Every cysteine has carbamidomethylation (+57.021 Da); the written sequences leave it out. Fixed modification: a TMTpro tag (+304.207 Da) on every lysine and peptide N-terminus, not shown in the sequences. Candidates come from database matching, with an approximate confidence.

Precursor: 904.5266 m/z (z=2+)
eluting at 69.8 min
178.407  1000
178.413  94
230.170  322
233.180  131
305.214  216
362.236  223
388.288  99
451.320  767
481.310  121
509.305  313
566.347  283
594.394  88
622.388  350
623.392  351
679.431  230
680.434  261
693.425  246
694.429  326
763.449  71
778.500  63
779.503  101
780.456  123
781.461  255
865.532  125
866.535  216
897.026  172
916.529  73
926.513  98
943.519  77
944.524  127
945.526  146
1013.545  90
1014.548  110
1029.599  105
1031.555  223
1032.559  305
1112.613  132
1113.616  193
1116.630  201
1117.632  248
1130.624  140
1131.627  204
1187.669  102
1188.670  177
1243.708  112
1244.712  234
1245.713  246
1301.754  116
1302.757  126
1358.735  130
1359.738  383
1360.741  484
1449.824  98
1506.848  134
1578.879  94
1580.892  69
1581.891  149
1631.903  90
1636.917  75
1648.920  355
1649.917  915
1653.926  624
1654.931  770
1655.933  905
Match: GFLASYSVIDK
Certainty: almost certain
Lower-ranked matches: none found
Explained intensity: 21%
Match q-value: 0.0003
From protein: Discoidin, CUB and LCCL domain-containing protein 2 (DCBLD2, Q96PD2)
Residues: 179-189
Neutral mass: 1807.039 Da
Order not shown by the fragments: none
Interpreted peaks:
178.407  1000 = ?
178.413  94 = ?
230.170  322 = ?
233.180  131 = ?
305.214  216 = intact tag
362.236  223 = b1
388.288  99 = ?
451.320  767 = y1
481.310  121 = a2
509.305  313 = b2
566.347  283 = y2
594.394  88 = a3
622.388  350 = b3
623.392  351 = ?
679.431  230 = y3
680.434  261 = ?
693.425  246 = b4
694.429  326 = ?
763.449  71 = ?
778.500  63 = y4
779.503  101 = ?
780.456  123 = b5
781.461  255 = ?
865.532  125 = y5
866.535  216 = ?
897.026  172 = ?
916.529  73 = ?
926.513  98 = ?
943.519  77 = b6
944.524  127 = ?
945.526  146 = ?
1013.545  90 = ?
1014.548  110 = ?
1029.599  105 = ?
1031.555  223 = ?
1032.559  305 = ?
1112.613  132 = ?
1113.616  193 = ?
1116.630  201 = ?
1117.632  248 = ?
1130.624  140 = ?
1131.627  204 = ?
1187.669  102 = ?
1188.670  177 = ?
1243.708  112 = ?
1244.712  234 = ?
1245.713  246 = ?
1301.754  116 = ?
1302.757  126 = ?
1358.735  130 = ?
1359.738  383 = ?
1360.741  484 = ?
1449.824  98 = ?
1506.848  134 = ?
1578.879  94 = ?
1580.892  69 = ?
1581.891  149 = ?
1631.903  90 = ?
1636.917  75 = ?
1648.920  355 = ?
1649.917  915 = ?
1653.926  624 = ?
1654.931  770 = ?
1655.933  905 = ?

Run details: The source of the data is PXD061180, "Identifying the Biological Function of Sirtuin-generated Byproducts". The specimen is from Homo sapiens. Sample details: strain: HCT116; material: cell lysate; extract: soluble fraction after 48-58 °C heat gradient; multiplexed treatments: water control, O-acetyl-ADP-ribose, ADP-ribose, nicotinamide, NAD, AMP (1 mM each). Digestion of the proteins employed trypsin. Spectra were recorded on Orbitrap Fusion Lumos using HCD fragmentation.